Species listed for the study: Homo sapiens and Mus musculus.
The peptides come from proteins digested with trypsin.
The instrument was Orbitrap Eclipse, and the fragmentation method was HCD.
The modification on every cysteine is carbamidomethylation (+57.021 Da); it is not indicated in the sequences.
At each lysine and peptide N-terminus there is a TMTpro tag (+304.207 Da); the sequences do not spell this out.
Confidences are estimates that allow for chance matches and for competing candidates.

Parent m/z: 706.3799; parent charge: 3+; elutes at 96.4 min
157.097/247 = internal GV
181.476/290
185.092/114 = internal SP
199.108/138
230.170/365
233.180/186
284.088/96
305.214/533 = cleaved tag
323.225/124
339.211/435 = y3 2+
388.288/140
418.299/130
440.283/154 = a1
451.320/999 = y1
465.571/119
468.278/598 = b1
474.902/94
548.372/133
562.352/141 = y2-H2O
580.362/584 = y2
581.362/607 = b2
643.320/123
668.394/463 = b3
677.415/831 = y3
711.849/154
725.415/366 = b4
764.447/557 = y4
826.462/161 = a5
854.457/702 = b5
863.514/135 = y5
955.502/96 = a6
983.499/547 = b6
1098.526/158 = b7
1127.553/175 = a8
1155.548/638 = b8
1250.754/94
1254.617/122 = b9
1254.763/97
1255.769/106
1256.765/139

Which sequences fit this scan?
YLSGEEN[+0.9840]GVVSPEK (99%)

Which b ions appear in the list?
b1, b2, b3, b4, b5, b6, b7, b8 and b9.